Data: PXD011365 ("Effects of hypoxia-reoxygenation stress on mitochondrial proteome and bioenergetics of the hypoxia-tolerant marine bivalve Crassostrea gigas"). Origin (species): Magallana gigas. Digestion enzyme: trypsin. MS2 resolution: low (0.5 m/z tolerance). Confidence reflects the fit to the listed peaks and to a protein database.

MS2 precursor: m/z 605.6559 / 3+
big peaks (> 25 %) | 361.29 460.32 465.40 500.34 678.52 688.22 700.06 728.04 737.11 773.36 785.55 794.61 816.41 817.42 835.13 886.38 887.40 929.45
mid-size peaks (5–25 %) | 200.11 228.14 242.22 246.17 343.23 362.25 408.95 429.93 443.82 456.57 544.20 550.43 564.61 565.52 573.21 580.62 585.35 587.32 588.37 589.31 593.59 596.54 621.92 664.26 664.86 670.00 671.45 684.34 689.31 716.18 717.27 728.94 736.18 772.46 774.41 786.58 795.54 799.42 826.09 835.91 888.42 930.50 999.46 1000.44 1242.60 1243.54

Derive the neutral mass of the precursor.
The value is 1813.946 Da, the product of (m/z − 1.00728) and 3.

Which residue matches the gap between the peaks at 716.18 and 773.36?
Gap of 57.18 observed, consistent with residue mass 57.02 for glycine (G).

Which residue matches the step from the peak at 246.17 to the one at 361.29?
Observed 115.12, residue mass 115.03, matched to aspartate (D).

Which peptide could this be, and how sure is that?
NLDPFEGIIQDIVDVK - 99%

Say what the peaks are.
a2 (200.11) | b2 (228.14) | y2 (246.17) | b3 or y3-18 (343.23) | y3 (361.29) | y3 M+1 (362.25) | y7^2 (408.95) | b8^2 (443.82) | y4 (460.32) | y8^2 (465.40) | b9^2 (500.34) | y10^2 (550.43) | b10^2 (564.61) | y5 (573.21) | b5 (587.32) | b11^2 (621.92) | b12^2 (678.52) | y6 or y12^2 (688.22) | b6 (716.18) | b6 M+1 (717.27) | b13^2 (728.04) | y13^2 (737.11) | b7 (773.36) | b7 M+1 (774.41) | b14^2 (785.55) | y14^2 (794.61) | y7-17 (799.42) | y7 (816.41) | y7 M+1 (817.42) | b15-18^2 (826.09) | b15^2 (835.13) | b8 (886.38) | b8 M+1 (887.40) | y8 (929.45) | y8 M+1 (930.50) | b9 (999.46) | b9 M+1 (1000.44) | b11 (1242.60) | b11 M+1 (1243.54)

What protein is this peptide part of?
Uncharacterized protein (A0A8W8MYR2), residues 205 to 220; number of other genes with the same peptide: 3.